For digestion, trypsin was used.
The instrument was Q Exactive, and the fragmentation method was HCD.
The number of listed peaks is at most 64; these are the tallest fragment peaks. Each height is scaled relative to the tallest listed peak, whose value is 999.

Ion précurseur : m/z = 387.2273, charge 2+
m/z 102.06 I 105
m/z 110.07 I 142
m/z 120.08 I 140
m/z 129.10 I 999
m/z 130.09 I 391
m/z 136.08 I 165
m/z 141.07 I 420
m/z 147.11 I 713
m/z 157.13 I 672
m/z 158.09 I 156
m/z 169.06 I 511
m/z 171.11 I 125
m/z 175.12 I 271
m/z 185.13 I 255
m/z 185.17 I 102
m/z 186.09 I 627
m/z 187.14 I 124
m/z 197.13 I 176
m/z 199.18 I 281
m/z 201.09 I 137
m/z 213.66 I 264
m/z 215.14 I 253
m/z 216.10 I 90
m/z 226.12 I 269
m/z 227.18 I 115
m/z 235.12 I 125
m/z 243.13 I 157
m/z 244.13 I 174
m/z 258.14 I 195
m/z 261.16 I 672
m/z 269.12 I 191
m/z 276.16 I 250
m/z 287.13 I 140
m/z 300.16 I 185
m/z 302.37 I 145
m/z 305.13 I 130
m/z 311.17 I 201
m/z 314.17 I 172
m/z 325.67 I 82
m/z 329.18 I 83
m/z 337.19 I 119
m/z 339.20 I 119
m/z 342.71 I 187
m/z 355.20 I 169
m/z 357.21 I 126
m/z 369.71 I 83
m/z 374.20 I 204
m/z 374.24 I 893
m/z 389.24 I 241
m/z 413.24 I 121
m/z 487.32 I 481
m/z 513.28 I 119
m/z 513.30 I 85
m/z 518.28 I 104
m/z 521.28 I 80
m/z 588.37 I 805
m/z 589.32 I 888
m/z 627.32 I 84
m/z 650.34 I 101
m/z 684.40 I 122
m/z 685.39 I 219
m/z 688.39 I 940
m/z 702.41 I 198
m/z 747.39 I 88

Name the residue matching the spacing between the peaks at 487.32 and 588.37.
Observed difference: 101.05. Matching residue: threonine (T). Residue mass: 101.05.

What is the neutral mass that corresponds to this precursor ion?
772.440 Da, the result of (m/z minus 1.00728) times 2.

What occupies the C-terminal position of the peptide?
Residue: lysine (K).

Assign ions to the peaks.
* 129.10 = y(1)-H2O
* 374.24 = y(3)
* 588.37 = y(5)
* 147.11 = y(1)
* 261.16 = y(2)
* 186.09 = b(2)
* 169.06 = b(2)-NH3
* 487.32 = y(4)
* 130.09 = y(1)-NH3
* 685.39 = y(6)-NH3
* 311.17 = internal NTL-H2O
* 702.41 = y(6)
* 269.12 = b(3)-H2O
* 342.71 = y(6)-H2O^2
* 244.13 = y(2)-NH3
* 158.09 = a(2)
* 287.13 = b(3)
* 357.21 = y(3)-NH3
* 684.40 = y(6)-H2O
* 513.30 = b(5)
* 329.18 = internal NTL

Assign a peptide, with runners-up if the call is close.
ANTLLNK (0.90)

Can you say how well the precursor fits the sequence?
The calculated m/z is 387.2294, so the error is -5.5 ppm.

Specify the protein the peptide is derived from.
Tol-Pal system protein TolQ (tolQ, A0A2S6ERX1), residues 201 to 207.